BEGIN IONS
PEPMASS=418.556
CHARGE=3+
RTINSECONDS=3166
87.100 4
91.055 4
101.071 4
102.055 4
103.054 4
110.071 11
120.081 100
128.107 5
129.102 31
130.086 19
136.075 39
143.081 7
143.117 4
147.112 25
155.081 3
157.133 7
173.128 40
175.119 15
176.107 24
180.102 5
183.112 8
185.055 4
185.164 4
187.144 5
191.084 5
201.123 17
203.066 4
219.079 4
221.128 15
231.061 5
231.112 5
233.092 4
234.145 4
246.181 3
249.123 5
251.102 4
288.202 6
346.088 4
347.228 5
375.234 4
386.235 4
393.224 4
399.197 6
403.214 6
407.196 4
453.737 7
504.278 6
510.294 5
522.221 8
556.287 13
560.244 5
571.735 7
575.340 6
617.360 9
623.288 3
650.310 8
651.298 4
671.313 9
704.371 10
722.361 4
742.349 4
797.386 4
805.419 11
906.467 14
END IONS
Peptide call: FTVTTGHYTVK (confidence 99%)
PTMs: none; Formula: C58H88N14O17; Monoisotopic mass: 1252.6452 Da; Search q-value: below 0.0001
Ion assignments: 147.112 y1, 246.181 y2, 347.228 y3, 510.294 y4, 704.371 y6, 805.419 y7, 403.214 y7^2, 906.467 y8, 453.737 y8^2, 249.123 b2, 129.102 y1-H2O, 130.086 y1-NH3, 231.112 b2-H2O, 221.128 a2, 173.128 TV-CO internal, 183.112 TV-H2O internal, 201.123 TV internal, 110.071 H immonium, 120.081 F immonium, 136.075 Y immonium

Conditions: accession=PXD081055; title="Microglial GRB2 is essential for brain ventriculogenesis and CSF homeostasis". Organism of origin: Mus musculus. Sample details: material: whole brain; genotype: wild type (Grb2 fl/fl control). Protein cleavage by trypsin. Tandem mass spectra were obtained on Q Exactive Plus by means of HCD fragmentation.